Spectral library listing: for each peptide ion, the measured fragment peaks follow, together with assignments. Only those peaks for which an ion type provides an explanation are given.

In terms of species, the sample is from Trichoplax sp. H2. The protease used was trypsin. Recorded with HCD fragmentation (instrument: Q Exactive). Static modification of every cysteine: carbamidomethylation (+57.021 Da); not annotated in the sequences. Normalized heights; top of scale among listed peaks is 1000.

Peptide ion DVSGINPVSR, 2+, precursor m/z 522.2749
829.453 286 [y8]; 742.417 118 [y7]; 572.316 198 [y5]; 458.273 217 [y4]; 341.146 43 [b4-H2O]; 215.103 215 [b2];
187.108 814 [a2]; 175.118 115 [y1]; 88.040 28 [a1]; 87.056 73 [Imm-N]; 86.097 1000 [Imm-L/I]
Estimated confidence: 85%

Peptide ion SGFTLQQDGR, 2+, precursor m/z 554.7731
817.412 80 [y7]; 716.362 209 [y6]; 603.286 306 [y5]; 585.270 52 [y5-H2O]; 475.226 70 [y4]; 393.172 59 [b4];
375.163 55 [b4-H2O]; 347.169 71 [y3]; 292.126 54 [b3]; 232.140 302 [y2]; 175.119 58 [y1]; 120.081 1000 [Imm-F];
101.071 60 [Imm-Q]; 86.097 300 [Imm-L/I]; 84.045 78 [Imm-Q-NH3]
Estimated confidence: 99%